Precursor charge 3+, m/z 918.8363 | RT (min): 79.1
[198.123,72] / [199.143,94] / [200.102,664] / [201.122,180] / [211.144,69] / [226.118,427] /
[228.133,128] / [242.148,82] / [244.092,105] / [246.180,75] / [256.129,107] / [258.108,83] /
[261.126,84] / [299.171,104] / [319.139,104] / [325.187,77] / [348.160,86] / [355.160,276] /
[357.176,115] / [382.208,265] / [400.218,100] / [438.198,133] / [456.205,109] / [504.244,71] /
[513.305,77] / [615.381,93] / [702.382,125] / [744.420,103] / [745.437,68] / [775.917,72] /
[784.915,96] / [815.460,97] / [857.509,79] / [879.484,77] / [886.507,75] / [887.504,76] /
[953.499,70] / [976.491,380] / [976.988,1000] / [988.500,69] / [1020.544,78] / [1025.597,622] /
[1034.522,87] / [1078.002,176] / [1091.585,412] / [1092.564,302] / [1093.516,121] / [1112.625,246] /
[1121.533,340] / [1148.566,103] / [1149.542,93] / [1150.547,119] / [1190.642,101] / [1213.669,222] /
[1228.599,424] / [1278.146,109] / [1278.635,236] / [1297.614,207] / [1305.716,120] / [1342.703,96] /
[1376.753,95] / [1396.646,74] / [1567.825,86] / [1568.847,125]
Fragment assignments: 246.180 (y2) | 615.381 (y5) | 744.420 (y6) | 857.509 (y7) | 1025.597 (y9) | 513.305 (y9^2) | 1112.625 (y10) | 1213.669 (y11) | 1342.703 (y12) | 1567.825 (y14) | 199.143 (b2) | 702.382 (b6) | 815.460 (b7) | 886.507 (b8) | 775.917 (y14-17^2) | 1091.585 (y20-18^2) | 256.129 (int SPA) | 355.160 (int PQE) | 357.176 (int LDQ) | 456.205 (int PQET) | 504.244 (int LDQF) | 887.504 (b8 isotope)
Candidate peptides:
1. VVLDQFLASTLPQETSPALEQLQVK (prob. 99%)
PTMs: none; Chemical formula: C124H204N30O40; Bonds covered: 13 of 24; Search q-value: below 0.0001; Protein's organism: Phaeodactylum tricornutum; Precursor neutral mass: 2753.487 Da

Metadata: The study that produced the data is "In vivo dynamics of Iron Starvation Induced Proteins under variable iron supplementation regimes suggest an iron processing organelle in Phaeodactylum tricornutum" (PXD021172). In terms of species, the sample is from Phaeodactylum tricornutum. The study follows the in vivo localisation of fluorescently tagged iron starvation induced proteins in the diatom Phaeodactylum tricornutum under different iron sources and iron status. A global proteomic analysis compared iron-deficient cells with iron-deficient cells exposed to the siderophore-analogue gallium-desferrichrome (Ga(III)-DFCH) to identify cellular responses to siderophores. The sample: material: cells. The proteins had been digested by trypsin. Spectra from Q Exactive Plus.